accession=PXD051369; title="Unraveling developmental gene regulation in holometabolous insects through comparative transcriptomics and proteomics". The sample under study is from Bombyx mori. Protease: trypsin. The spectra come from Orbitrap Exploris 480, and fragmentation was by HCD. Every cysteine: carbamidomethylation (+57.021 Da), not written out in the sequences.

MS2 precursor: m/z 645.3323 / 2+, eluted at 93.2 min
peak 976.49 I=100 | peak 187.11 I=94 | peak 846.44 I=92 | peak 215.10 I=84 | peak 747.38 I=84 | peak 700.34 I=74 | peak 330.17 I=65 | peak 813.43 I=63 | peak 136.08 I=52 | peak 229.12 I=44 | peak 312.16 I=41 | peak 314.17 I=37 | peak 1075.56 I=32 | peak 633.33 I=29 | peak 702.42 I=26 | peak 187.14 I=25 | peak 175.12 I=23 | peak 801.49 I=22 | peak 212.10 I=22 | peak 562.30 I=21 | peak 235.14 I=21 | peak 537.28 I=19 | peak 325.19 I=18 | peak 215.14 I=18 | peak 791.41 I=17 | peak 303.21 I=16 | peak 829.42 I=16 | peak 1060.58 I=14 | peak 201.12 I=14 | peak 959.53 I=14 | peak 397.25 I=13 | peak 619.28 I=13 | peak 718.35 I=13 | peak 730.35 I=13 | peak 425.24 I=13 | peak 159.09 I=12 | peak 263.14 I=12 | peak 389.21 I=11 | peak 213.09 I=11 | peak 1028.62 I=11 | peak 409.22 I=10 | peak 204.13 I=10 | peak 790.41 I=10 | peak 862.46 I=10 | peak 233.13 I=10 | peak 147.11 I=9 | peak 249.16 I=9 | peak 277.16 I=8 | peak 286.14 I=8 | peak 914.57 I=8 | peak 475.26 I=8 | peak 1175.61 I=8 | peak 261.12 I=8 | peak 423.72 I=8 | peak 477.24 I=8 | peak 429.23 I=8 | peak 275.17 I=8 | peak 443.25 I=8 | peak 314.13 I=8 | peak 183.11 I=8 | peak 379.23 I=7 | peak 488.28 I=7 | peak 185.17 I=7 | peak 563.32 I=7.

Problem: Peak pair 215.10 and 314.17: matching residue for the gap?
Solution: For a gap of 99.07, the match is valine (V), with residue mass 99.07.

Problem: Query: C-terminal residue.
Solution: R, that is, arginine.

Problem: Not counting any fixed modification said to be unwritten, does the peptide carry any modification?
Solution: The answer is no.

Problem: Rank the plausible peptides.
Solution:
* DVVYLYQFSR	firm

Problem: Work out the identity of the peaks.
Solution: y7 976.49 | a2 187.11 | b2 215.10 | y5 700.34 | y6 813.43 | imm Y 136.08 | b3 314.17 | y8 1075.56 | y1 175.12 | y4 537.28 | y3 409.22 | b4 477.24
Looks chimeric with: YPNLVTLVNAGK (2+, m/z 644.87): y1 147.11 | y2 204.13 | b2 261.12 | y3 275.17 | y7 702.42 | y8 801.49 | y9 914.57 | y10 1028.62